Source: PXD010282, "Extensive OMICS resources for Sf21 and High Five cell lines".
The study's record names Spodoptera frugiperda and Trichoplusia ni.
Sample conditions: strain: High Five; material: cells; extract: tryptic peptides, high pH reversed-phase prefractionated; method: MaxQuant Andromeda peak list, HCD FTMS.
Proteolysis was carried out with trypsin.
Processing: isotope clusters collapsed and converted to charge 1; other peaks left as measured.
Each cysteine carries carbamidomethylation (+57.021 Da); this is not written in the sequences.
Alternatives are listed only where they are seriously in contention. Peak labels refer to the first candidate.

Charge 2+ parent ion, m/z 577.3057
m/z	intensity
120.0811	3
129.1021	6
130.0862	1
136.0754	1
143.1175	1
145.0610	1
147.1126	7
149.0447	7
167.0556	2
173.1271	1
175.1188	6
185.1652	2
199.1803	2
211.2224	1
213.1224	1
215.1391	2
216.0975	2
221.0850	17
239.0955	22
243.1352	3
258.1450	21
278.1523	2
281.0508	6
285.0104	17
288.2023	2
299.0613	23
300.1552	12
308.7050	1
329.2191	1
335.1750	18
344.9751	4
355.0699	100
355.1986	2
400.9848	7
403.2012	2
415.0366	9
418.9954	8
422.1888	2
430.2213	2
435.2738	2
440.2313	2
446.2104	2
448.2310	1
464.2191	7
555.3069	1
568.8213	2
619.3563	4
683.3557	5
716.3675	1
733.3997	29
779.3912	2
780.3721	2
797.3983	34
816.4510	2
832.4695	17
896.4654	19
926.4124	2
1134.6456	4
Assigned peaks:
- 175.1188: y1 +R
- 288.2023: y2 +L
- 435.2738: y3 +F
- 683.3557: y5 +TM(+15.99)
- 797.3983: y6 +N
- 896.4654: y7 +V
- 145.0610: b2 +SG
- 258.1450: b3 +L
- 619.3563: y5-CH4SO
- 733.3997: y6-CH4SO
- 779.3912: y6-H2O
- 780.3721: y6-NH3
- 832.4695: y7-CH4SO
- 120.0811: F immonium
Proposed peptides:
1) SGLVNTM(+15.99)FLR | 0.99
PTMs: oxidation on M7
Formula: C50H84N14O15S
Calculated monoisotopic mass: 1152.5961 Da
Matched intensity: 31%
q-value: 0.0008
Species: Trichoplusia ni
Order not shown by the fragments: S1-G2, T6-M7